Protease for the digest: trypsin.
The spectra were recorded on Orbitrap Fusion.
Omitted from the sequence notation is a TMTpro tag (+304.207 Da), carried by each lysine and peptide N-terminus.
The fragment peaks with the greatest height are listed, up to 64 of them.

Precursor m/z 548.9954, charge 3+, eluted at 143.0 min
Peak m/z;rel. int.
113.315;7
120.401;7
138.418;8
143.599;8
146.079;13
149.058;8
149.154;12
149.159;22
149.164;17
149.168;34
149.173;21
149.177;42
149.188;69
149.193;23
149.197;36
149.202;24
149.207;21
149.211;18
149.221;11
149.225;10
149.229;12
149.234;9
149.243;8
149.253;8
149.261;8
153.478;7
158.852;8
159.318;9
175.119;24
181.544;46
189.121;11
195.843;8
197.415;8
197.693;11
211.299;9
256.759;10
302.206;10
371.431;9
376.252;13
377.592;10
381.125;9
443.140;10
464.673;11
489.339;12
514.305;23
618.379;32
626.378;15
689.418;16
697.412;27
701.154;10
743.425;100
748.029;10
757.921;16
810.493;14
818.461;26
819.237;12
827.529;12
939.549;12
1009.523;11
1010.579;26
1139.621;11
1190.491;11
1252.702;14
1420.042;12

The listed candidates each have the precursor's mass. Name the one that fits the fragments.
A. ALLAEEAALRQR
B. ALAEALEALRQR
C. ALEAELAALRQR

Option C, ALEAELAALRQR.

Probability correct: 0.99
Annotated peaks: 175.119 (y1+), 827.529 (y7+), 514.305 (y9++), 376.252 (b1+), 489.339 (b2+), 618.379 (b3+), 689.418 (b4+), 818.461 (b5+), 626.378 (y5-NH3+), 697.412 (y6-NH3+), 810.493 (y7-NH3+), 939.549 (y8-NH3+), 1010.579 (y9-NH3+), 1139.621 (y10-NH3+), 1252.702 (y11-NH3+)